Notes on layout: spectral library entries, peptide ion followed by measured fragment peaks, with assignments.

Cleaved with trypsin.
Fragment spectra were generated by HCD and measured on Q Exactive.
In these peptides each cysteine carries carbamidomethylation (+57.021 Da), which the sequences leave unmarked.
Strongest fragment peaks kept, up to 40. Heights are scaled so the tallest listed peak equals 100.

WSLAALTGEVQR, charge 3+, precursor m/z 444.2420
102.055 12 immonium E
120.081 19
129.102 8
130.065 14
132.080 12
143.118 10
159.076 18 int(TG)
159.091 37 immonium W
163.111 8
167.055 12
169.097 8
170.060 18
173.128 17 int(SL-CO)
175.119 27 y1
187.071 10 int(GE)
201.123 20 int(SL)
229.117 8 int(EV)
242.150 7
272.159 12 int(SLA)
286.150 9 y2-NH3
303.177 27 y2
325.186 18
341.017 11
343.197 13 int(SLAA)
359.028 100
369.197 9
392.717 8 y7-H2O^2+
402.245 47 y3
429.088 16
432.562 14
463.757 10 y9-H2O^2+
484.257 9
511.266 8 b5-H2O
529.276 12 b5
531.287 28 y4
588.309 84 y5
644.371 10
689.356 47 y6
784.435 8 y7-H2O
855.463 8 y8-H2O
Match probability: 99%

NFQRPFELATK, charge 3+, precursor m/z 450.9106
96.820 23
102.055 18 immonium E
120.081 100 immonium F
129.102 69 y1-H2O
130.065 13
130.086 38 y1-NH3
136.076 17
143.118 24
147.113 67 y1
155.081 25
174.088 13
175.087 21
175.119 28
215.138 13
217.098 23
230.150 13 y2-H2O
234.124 57 a2
244.165 24
245.092 18 b2-NH3
248.160 33 y2
254.113 15
284.123 20
301.187 17 y3-H2O
319.198 33 y3
419.239 48
432.281 27 y4
439.559 33
481.277 31 y8^2+
512.232 17
534.269 15
536.302 19 y9-H2O^2+
536.793 38 y9-NH3^2+
545.306 80 y9^2+
616.364 16
618.842 33 y10^2+
623.831 79
745.410 19
802.430 79
803.421 63
805.442 16 y7
Match probability: 99%

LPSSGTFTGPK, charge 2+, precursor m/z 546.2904
84.045 8
84.081 8 immonium K-NH3
86.097 100 immonium L/I
96.818 7
101.071 12
120.081 8 immonium F
129.102 13 y1-H2O
136.076 8
143.118 5
147.113 7 y1
157.097 5 int(PS-CO)
158.093 5
169.097 9
175.119 14
183.149 10 a2
185.092 6 int(PS)
185.165 8
201.123 7
205.082 13
211.144 6 b2
223.107 10
229.118 26
261.158 5
288.203 9
296.197 25
318.165 11
326.134 6
355.203 7
457.228 11
474.192 5
474.263 14
489.748 45 y10^2+
537.782 6 prec-NH3^2+
680.368 5
694.872 9
707.375 5 y7
779.432 5
794.403 12 y8
881.436 23 y9
978.489 6 y10
Match probability: 99%

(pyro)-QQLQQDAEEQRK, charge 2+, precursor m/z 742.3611
129.102 14 y1-H2O
155.118 14
166.086 33
175.119 18
203.122 16
240.098 42 b2
242.150 43 int(QL)
325.188 21 a3
343.197 43
353.181 59 b3
370.208 32 int(QLQ)
431.273 25 y3
481.240 26 b4
502.242 13 y8^2+
544.310 16
549.249 12
557.267 13 y9-H2O^2+
557.761 34 y9-NH3^2+
560.314 34 y4
566.272 22 y9^2+
608.794 21
609.296 35 b5
617.801 33
622.816 26 y10^2+
626.803 22
628.305 100
677.369 27
689.361 29 y5
707.334 19
707.677 19
724.318 29 b6
725.335 22
733.348 19 prec-H2O^2+
733.849 64 prec-NH3^2+
760.394 52 y6
875.420 56 y7
986.456 17 y8-NH3
1003.482 53 y8
1131.541 18 y9
1235.593 17
Match probability: 99%